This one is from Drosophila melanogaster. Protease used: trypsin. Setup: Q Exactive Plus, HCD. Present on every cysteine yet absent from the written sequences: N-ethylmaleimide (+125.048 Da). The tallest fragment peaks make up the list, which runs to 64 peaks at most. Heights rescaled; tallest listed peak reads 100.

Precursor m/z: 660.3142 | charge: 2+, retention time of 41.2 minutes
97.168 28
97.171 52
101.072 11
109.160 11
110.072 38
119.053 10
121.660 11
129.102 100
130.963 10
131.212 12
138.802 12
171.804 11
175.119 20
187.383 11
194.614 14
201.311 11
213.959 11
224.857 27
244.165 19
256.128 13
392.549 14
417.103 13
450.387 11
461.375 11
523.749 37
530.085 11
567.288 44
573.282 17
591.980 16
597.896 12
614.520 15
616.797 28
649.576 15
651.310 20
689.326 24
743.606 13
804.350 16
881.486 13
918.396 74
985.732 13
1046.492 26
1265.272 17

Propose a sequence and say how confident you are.
SSVKNDYSTYR
Certainty: 99%

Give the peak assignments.
175.119 y1
256.128 b3-H2O
523.749 y8 2+
573.282 y9 2+
616.797 y10 2+
651.310 p-H2O 2+
689.326 y5
804.350 y6
918.396 y7
1046.492 y8

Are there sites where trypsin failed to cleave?
Count: 1. Location: after K4.